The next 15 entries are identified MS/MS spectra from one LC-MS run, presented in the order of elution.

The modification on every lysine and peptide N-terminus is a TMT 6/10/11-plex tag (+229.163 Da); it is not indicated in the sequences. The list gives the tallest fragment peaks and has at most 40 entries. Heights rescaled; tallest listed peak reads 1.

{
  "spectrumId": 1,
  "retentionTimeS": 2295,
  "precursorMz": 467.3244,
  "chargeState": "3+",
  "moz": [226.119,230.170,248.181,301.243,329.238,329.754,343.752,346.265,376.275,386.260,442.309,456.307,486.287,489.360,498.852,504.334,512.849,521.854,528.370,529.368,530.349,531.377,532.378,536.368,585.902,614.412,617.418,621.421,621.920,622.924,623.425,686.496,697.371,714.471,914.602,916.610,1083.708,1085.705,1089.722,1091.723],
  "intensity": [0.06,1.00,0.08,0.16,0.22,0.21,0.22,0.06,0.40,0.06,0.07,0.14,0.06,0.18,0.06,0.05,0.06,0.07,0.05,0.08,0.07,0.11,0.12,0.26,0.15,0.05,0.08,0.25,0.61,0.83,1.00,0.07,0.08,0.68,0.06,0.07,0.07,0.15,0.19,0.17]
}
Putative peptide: IKVAGPK
Confidence in the match: 90%
Mass error: -1.2 ppm | Explained intensity: 22%
Annotation:
230.17	whole tag
376.28	y1
456.31	y2-NH3
529.37	y6(2+)
530.35	y3
512.85	b6(2+)
504.33	b6-NH3(2+)

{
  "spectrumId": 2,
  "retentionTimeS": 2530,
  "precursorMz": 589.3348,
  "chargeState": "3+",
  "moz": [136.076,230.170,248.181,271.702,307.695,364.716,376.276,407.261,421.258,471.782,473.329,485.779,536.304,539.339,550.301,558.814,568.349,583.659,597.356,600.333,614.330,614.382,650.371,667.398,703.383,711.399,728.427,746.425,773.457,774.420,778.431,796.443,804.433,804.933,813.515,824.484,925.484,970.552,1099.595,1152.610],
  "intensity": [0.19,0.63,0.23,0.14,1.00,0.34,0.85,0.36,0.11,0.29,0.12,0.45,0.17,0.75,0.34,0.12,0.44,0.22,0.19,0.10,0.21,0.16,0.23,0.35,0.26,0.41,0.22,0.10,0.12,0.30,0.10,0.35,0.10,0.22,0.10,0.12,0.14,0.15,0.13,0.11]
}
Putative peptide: RLDNLEEQYK
Confidence in the match: 99%
Mass error: +2.8 ppm | Explained intensity: 71% | Protein: Kinesin-like protein unc-104 (unc-104, A1ZAJ2) | Taxon: Drosophila melanogaster
Annotation:
307.70	b3(2+)
376.28	y1
539.34	y2
230.17	whole tag
485.78	b6(2+)
711.40	b4-NH3
796.44	y4
667.40	y3
364.72	b4(2+)
550.30	b7(2+)
650.37	y3-NH3
728.43	b4
583.66	p-NH3(3+)
614.33	b8(2+)
597.36	b3-NH3
136.08	imm. Y
614.38	b3
970.55	b6
925.48	y5
1099.60	b7
824.48	b5-NH3
1152.61	y7
421.26	b5(2+)
778.43	y4-H2O

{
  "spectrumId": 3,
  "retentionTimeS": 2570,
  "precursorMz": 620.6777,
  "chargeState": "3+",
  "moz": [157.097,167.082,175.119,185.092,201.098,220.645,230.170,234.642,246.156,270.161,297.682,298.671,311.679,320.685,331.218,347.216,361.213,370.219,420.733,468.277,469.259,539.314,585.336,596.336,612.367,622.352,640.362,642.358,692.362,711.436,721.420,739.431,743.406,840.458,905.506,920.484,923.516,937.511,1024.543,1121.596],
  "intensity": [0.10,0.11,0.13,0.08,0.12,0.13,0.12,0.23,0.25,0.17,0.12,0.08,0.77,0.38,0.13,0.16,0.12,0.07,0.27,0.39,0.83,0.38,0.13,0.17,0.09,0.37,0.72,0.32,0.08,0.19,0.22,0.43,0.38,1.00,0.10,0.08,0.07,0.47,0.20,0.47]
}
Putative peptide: THATVPSPPTGPLEAR
Confidence in the match: 99%
Mass error: +0.5 ppm | Explained intensity: 92% | Protein: Titin (sls, M9PEA0) | Taxon: Drosophila melanogaster
Annotation:
840.46	y8
469.26	y9(2+)
311.68	b4-H2O(2+)
640.36	b4
937.51	y9
1121.60	y11
739.43	b5
468.28	b2
320.69	b4(2+)
539.31	b3
743.41	y7
622.35	b4-H2O
642.36	y6
420.73	y8(2+)
246.16	y2
234.64	b2(2+)
721.42	b5-H2O
1024.54	y10
711.44	a5
270.16	b3(2+)
331.22	b1
175.12	y1
585.34	y5
361.21	b5-H2O(2+)
230.17	whole tag
167.08	internal PS-H2O
157.10	internal PS-CO
905.51	b7-H2O
612.37	a4
185.09	internal PS
920.48	y9-NH3
370.22	b5(2+)
923.52	b7

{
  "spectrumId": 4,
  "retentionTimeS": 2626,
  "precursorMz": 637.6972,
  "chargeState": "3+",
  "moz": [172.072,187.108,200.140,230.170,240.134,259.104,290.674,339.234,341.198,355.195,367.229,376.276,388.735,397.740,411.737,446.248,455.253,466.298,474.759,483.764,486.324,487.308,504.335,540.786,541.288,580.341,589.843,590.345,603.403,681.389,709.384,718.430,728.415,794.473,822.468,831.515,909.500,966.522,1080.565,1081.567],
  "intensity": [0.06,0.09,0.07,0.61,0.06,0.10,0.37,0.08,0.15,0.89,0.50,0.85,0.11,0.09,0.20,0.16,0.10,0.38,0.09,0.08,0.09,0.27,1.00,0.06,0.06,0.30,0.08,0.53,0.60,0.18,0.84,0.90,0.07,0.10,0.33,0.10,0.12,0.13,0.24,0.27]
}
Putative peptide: HVNELSGNIDVQK
Confidence in the match: 99%
Mass error: +3.7 ppm | Explained intensity: 89% | Protein: TBC1 domain family member 15 (Tbc1d15-17, Q9VPL5) | Taxon: Drosophila melanogaster
Annotation:
504.34	y2
718.43	y4
355.20	b4(2+)
376.28	y1
709.38	b4
230.17	whole tag
603.40	y3
367.23	b1
466.30	b2
290.67	b3(2+)
822.47	b5
580.34	b3
487.31	y2-NH3
1081.57	b8 13C
1080.57	b8
411.74	b5(2+)
681.39	a4
446.25	b6-H2O(2+)
966.52	b7
909.50	b6
455.25	b6(2+)
831.52	y5
259.10	internal SGN
794.47	a5
474.76	b7-H2O(2+)
486.32	y2-H2O
339.23	a1
483.76	b7(2+)
541.29	b8(2+) 13C
540.79	b8(2+)
172.07	internal GN

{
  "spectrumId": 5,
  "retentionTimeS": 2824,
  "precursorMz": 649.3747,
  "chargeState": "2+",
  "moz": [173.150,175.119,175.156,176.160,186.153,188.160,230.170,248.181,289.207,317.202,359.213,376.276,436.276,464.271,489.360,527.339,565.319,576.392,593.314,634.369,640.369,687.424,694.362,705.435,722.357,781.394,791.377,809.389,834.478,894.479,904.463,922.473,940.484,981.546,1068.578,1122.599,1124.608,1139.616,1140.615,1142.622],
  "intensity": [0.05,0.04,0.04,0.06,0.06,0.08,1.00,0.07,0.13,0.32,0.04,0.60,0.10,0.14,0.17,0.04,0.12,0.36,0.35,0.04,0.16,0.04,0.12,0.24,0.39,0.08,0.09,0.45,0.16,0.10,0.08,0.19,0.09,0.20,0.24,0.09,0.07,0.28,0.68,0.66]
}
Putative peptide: SFEESIK
Confidence in the match: 99%
Mass error: +1.3 ppm | Explained intensity: 68% | Protein: Restin homolog (CLIP-190, Q9VJE5) | Taxon: Drosophila melanogaster
Annotation:
230.17	whole tag
376.28	y1
809.39	b5
722.36	b4
576.39	y3
593.31	b3
317.20	b1
705.44	y4
981.55	y6
922.47	b6
489.36	y2
640.37	p-H2O(2+)
834.48	y5
464.27	b2
289.21	a1
565.32	a3
694.36	a4
894.48	a6
436.28	a2
791.38	b5-H2O
781.39	a5
904.46	b6-H2O
687.42	y4-H2O

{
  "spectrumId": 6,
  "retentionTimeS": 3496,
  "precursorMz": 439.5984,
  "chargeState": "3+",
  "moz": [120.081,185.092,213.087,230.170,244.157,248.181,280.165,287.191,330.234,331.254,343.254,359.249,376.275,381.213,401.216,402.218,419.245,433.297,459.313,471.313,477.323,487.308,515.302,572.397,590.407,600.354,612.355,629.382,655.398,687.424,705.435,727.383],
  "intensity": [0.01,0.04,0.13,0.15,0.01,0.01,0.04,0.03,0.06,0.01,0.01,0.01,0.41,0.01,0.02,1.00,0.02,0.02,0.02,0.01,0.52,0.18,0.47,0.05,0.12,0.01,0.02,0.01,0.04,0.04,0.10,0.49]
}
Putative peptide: GDIPDLTK
Confidence in the match: 99%
Mass error: -1.5 ppm | Explained intensity: 93%
Annotation:
402.22	b2
477.32	y2
727.38	b5
515.30	b3
376.28	y1
487.31	a3
230.17	whole tag
213.09	internal PD
590.41	y3
705.44	y4
572.40	y3-H2O
687.42	y4-H2O
185.09	internal PD-CO
287.19	b1
459.31	y2-H2O
612.36	b4
359.25	y1-NH3

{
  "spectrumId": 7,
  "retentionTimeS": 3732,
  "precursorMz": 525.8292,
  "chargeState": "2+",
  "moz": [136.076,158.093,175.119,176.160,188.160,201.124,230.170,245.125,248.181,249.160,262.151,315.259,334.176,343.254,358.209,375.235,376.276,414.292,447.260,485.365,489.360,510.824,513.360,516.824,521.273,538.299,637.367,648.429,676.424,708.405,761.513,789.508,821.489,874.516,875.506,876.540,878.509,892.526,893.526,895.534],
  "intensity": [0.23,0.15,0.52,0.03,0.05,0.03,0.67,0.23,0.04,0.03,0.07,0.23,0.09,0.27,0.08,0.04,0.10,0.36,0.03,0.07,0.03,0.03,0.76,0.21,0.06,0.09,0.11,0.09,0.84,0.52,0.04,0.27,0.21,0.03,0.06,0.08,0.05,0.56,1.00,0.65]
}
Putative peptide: IAVYLSR
Confidence in the match: 99%
Mass error: +0.2 ppm | Explained intensity: 68% | Protein: Ryanodine receptor (RyR, Q24498) | Taxon: Drosophila melanogaster
Annotation:
676.42	b4
513.36	b3
230.17	whole tag
708.41	y6
175.12	y1
414.29	b2
343.25	b1
789.51	b5
245.13	y2-NH3
136.08	imm. Y
315.26	a1
516.82	p-H2O(2+)
158.09	y1-NH3
637.37	y5
538.30	y4
648.43	a4
334.18	internal AVY
358.21	y3-NH3
876.54	b6
485.37	a3
262.15	y2
521.27	y4-NH3
761.51	a5
375.24	y3
447.26	internal AVYL
201.12	internal LS

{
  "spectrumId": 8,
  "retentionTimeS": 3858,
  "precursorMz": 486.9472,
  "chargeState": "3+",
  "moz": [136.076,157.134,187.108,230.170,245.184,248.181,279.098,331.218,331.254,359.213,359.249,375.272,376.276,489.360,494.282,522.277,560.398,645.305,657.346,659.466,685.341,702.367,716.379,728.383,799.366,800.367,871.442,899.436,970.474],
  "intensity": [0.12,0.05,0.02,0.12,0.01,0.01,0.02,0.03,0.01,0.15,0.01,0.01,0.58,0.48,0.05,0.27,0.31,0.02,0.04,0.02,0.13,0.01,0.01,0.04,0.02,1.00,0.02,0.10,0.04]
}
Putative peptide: EYYDVALK
Confidence in the match: 99%
Mass error: +1.8 ppm | Explained intensity: 94%
Annotation:
800.37	b4
376.28	y1
489.36	y2
560.40	y3
522.28	b2
359.21	b1
685.34	b3
230.17	whole tag
136.08	imm. Y
899.44	b5
494.28	a2
657.35	a3
970.47	b6
331.22	a1
659.47	y4
279.10	internal YD
871.44	a5
245.18	y2(2+)
359.25	y1-NH3

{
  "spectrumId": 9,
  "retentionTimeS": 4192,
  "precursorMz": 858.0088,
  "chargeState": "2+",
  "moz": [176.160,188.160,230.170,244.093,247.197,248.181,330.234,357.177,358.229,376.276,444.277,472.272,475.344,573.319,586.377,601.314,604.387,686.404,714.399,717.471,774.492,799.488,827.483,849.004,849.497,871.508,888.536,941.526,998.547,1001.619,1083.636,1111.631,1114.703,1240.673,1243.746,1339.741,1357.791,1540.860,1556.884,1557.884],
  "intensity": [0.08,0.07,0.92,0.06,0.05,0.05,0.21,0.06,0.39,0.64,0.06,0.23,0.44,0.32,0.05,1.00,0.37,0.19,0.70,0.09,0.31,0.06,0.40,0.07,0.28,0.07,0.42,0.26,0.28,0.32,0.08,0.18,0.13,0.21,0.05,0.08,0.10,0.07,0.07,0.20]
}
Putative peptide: QNEIINGIEVK
Confidence in the match: 99%
Mass error: -0.0 ppm | Explained intensity: 94% | Protein: Sideroflexin-2 (Sfxn2, Q9VVW3) | Taxon: Drosophila melanogaster
Annotation:
601.31	b3
230.17	whole tag
714.40	b4
376.28	y1
475.34	y2
888.54	y6
827.48	b5
358.23	b1
604.39	y3
573.32	a3
1001.62	y7
774.49	y5
998.55	b7
849.50	p-NH3(2+)
941.53	b6
472.27	b2
1240.67	b9
330.23	a1
686.40	a4
1111.63	b8
1114.70	y8
1357.79	y10
717.47	y4
1339.74	b10
1083.64	a8
849.00	p-H2O(2+)
871.51	y6-NH3
799.49	a5
444.28	a2
244.09	internal NE
357.18	internal NEI
1243.75	y9
586.38	y3-H2O

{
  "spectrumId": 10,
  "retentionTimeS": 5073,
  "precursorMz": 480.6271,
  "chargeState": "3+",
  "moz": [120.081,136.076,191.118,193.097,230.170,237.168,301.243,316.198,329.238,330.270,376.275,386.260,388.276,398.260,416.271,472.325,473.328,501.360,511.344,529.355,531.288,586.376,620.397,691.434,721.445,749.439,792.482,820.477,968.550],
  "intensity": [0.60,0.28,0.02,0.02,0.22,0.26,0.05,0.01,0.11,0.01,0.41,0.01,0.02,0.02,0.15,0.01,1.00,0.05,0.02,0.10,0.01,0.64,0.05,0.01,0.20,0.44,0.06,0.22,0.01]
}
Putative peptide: VSIGYAFPK
Confidence in the match: 99%
Mass error: +0.3 ppm | Explained intensity: 98% | Protein: Uncharacterized protein, isoform A (Dmel\CG13048, Q9VV17) | Taxon: Drosophila melanogaster
Annotation:
473.33	y2
586.38	b4
120.08	imm. F
749.44	b5
376.28	y1
136.08	imm. Y
237.17	y2(2+)
820.48	b6
230.17	whole tag
721.45	a5
416.27	b2
329.24	b1
529.36	b3
792.48	a6
501.36	a3
301.24	a1
620.40	y3
511.34	b3-H2O
398.26	b2-H2O
388.28	a2
691.43	y4

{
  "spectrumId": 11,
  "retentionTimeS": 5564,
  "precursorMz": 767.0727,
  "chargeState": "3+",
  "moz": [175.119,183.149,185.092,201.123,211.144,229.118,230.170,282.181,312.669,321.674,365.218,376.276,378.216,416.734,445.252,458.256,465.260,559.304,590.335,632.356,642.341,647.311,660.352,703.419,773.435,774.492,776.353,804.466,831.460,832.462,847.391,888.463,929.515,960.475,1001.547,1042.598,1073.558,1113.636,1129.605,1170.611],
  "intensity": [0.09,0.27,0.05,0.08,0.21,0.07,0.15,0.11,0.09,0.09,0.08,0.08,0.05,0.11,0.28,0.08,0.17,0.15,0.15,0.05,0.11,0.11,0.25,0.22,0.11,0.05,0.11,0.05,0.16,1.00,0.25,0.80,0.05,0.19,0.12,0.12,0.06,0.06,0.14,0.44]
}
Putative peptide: GGNTTLDLQPLLAESDVGNR
Confidence in the match: 99%
Mass error: -2.4 ppm | Explained intensity: 60% | Protein: UDP-sugar transporter UST74c (frc, Q95YI5) | Taxon: Drosophila melanogaster
Annotation:
888.46	b7
1170.61	y11
445.25	y4
183.15	internal PL-CO
847.39	y8
660.35	b5
211.14	internal PL
960.48	y9
559.30	b4
230.17	whole tag
1129.61	b9
1001.55	b8
776.35	y7
642.34	b5-H2O
647.31	y6
773.44	b6
175.12	y1
201.12	internal LD-CO
458.26	b3
229.12	internal LD
1073.56	y10
632.36	a5

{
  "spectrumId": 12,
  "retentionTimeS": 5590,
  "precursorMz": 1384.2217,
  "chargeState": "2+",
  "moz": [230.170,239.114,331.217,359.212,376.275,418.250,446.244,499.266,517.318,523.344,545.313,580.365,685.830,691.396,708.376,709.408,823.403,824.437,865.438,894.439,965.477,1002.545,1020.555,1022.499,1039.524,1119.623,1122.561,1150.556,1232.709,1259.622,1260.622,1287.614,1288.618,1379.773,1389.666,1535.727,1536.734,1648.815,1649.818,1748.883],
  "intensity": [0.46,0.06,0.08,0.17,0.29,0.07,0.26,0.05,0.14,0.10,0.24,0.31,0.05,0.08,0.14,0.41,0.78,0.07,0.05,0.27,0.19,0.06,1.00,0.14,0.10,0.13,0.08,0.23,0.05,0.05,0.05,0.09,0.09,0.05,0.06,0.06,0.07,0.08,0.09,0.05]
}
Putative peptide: ESVYDAAGQHTFLVPVDEGFK
Confidence in the match: 99%
Mass error: +0.7 ppm | Explained intensity: 97% | Protein: Fasciclin-1 (Fas1, P10674) | Taxon: Drosophila melanogaster
Annotation:
1020.56	y7
823.40	b5
230.17	whole tag
709.41	y4
580.37	y3
376.28	y1
894.44	b6
446.24	b2
545.31	b3
1150.56	b9
965.48	b7
359.21	b1
1022.50	b8
708.38	b4
517.32	a3
1119.62	y8
523.34	y2
1649.82	b13 13C
1287.61	b10
1288.62	b10 13C
691.40	y4-H2O
331.22	a1
1648.82	b13
1122.56	a9
1536.73	b12 13C
418.25	a2
824.44	y5
1535.73	b12
1002.55	y7-H2O
239.11	internal HT
1232.71	y9
1379.77	y10
1260.62	a10 13C
865.44	b14-H2O(2+)
499.27	internal HTFL
685.83	b11-H2O(2+)
1259.62	a10

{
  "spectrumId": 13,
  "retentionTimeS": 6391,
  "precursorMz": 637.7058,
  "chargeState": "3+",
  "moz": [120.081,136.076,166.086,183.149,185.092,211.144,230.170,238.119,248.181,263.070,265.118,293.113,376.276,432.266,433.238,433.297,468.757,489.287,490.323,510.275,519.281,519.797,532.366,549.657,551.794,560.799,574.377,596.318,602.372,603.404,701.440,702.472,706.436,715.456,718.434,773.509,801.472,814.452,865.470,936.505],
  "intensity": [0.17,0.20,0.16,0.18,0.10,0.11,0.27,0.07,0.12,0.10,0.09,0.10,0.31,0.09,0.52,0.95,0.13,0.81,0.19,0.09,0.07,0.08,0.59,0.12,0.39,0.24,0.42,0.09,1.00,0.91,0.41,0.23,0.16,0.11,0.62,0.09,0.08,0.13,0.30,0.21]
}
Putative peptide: FLLDM(+15.99)ATTAVAVGK
Confidence in the match: 99%
Mass error: +0.2 ppm | Explained intensity: 45%
Annotation:
433.30	y2
603.40	b3
718.43	b4
532.37	y3
376.28	y1
865.47	b5
230.17	whole tag
702.47	y5
936.51	b6
490.32	b2
120.08	imm. F
263.07	internal DM(+15.99)
773.51	y6
801.47	b5-CH4SO

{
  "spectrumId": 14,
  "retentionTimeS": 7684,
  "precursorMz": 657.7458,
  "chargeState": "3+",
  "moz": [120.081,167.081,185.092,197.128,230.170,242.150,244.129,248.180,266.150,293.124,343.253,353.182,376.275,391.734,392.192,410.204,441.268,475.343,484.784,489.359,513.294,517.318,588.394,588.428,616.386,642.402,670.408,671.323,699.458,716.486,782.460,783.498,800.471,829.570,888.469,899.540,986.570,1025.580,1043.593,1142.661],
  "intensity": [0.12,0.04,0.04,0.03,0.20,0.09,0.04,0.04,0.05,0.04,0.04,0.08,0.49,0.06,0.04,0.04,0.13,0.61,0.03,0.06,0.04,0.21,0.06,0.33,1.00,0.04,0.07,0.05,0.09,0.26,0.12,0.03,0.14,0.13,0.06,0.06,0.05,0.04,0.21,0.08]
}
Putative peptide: SSLVPSVSGVLQIVK
Confidence in the match: 99%
Mass error: -1.3 ppm | Explained intensity: 81% | Protein: Mitochondrial E3 ubiquitin protein ligase 1 (Mul1, Q9VZJ9) | Taxon: Drosophila melanogaster
Annotation:
616.39	b4
475.34	y2
376.28	y1
588.43	y3
716.49	y4
517.32	b3
1043.59	b9
230.17	whole tag
800.47	b6
829.57	y5
782.46	b6-H2O
699.46	y4-NH3
242.15	internal LQ
1142.66	b10
899.54	b7
588.39	a4
986.57	b8
167.08	internal PS-H2O
1025.58	b9-H2O
244.13	internal VSG
185.09	internal PS
197.13	internal VP

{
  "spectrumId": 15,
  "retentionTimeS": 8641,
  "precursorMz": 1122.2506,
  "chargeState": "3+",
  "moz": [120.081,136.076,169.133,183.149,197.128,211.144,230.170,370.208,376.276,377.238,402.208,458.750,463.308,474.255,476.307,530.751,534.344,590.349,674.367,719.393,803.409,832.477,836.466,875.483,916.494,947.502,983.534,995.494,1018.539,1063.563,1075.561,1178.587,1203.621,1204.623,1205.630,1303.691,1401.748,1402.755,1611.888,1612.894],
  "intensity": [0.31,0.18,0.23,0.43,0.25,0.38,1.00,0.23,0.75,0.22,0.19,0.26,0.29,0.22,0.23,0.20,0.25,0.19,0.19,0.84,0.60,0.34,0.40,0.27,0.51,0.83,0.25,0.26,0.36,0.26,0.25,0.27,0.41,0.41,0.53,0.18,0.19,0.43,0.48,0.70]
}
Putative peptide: TQSQELFDSTLSTLASGWSLFSTNASK
Confidence in the match: 90%
Mass error: +1.8 ppm | Explained intensity: 34% | Protein: ADP-ribosylation factor GTPase-activating protein 1 (ArfGAP1, O18358) | Taxon: Drosophila melanogaster
Annotation:
230.17	whole tag
376.28	y1
803.41	b5
916.49	b6
836.47	y6
120.08	imm. F
463.31	y2
1178.59	b8
1063.56	b7
534.34	y3
983.53	y7
674.37	b4

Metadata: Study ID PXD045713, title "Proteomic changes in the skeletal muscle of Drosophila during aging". Sampled organism(s): Drosophila melanogaster. Recorded for this sample: run type: fraction series; strain: w1118; material: thorax (skeletal muscle), male; mixed conditions: age 1 week and 8 weeks; fraction: 14. Proteins were proteolysed with trypsin. How were the spectra acquired? On Orbitrap Fusion, using HCD.